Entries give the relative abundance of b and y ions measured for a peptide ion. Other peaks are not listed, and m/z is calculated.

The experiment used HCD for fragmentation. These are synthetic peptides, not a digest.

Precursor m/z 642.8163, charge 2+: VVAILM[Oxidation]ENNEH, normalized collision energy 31
156.077 (35.0) [y1], 199.144 (85.0) [b2], 270.181 (100.0) [b3], 285.119 (6.0) [y2], 383.265 (21.0) [b4],
395.145 (4.0) [y6++], 399.162 (10.0) [y3], 451.687 (31.0) [y7++], 496.349 (3.0) [b5], 508.229 (9.0) [y8++],
513.205 (16.0) [y4], 543.748 (8.0) [y9++], 593.282 (4.0) [y10++], 789.283 (48.0) [y6], 902.367 (62.0) [y7],
1015.451 (19.0) [y8], 1086.488 (41.0) [y9], 1185.557 (1.0) [y10]

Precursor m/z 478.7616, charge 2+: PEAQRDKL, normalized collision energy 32
132.102 (3.0) [y1], 227.103 (35.0) [b2], 260.197 (6.0) [y2], 298.140 (7.0) [b3], 349.167 (3.0) [b6++],
365.714 (4.0) [y6++], 375.224 (2.0) [y3], 413.214 (28.0) [b7++], 430.235 (5.0) [y7++], 531.325 (6.0) [y4],
659.383 (15.0) [y5], 697.326 (10.0) [b6], 730.421 (100.0) [y6], 825.421 (6.0) [b7], 859.463 (94.0) [y7]

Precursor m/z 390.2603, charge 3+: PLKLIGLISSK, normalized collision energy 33
147.113 (33.0) [y1], 211.144 (14.0) [b2], 217.634 (4.0) [y4++], 226.665 (3.0) [b4++], 234.145 (42.0) [y2],
283.207 (2.0) [b5++], 311.718 (2.0) [b6++], 321.177 (100.0) [y3], 339.239 (18.0) [b3], 368.260 (3.0) [b7++],
434.261 (54.0) [y4], 452.323 (23.0) [b4], 479.818 (7.0) [y9++], 536.360 (2.0) [y10++], 547.345 (9.0) [y5],
565.407 (4.0) [b5], 604.366 (56.0) [y6], 622.429 (19.0) [b6], 717.451 (14.0) [y7], 735.513 (18.0) [b7],
830.535 (17.0) [y8]

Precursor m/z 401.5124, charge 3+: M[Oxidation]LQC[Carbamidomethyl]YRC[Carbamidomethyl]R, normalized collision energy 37
175.119 (51.6) [y1], 246.129 (19.4) [y3++], 327.661 (61.3) [y4++], 335.150 (78.5) [y2], 407.676 (64.5) [y5++],
471.705 (100.0) [y6++], 528.247 (52.7) [y7++], 654.314 (3.2) [y4]

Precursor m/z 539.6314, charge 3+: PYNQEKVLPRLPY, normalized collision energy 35
182.081 (26.0) [y1], 261.123 (10.0) [b2], 279.134 (20.0) [y2], 323.190 (6.0) [y5++], 375.166 (8.0) [b3],
379.732 (2.0) [y6++], 380.685 (2.0) [b6++], 430.219 (11.0) [b7++], 486.761 (2.0) [b8++], 503.225 (9.0) [b4],
548.319 (4.0) [y4], 613.338 (6.0) [b10++], 621.864 (3.0) [y10++], 632.267 (13.0) [b5], 645.372 (100.0) [y5],
669.880 (3.0) [b11++], 678.885 (12.0) [y11++], 758.456 (42.0) [y6], 760.417 (23.0) [y12++], 857.524 (27.0) [y7],
859.431 (3.0) [b7], 985.619 (7.0) [y8], 1114.662 (5.0) [y9]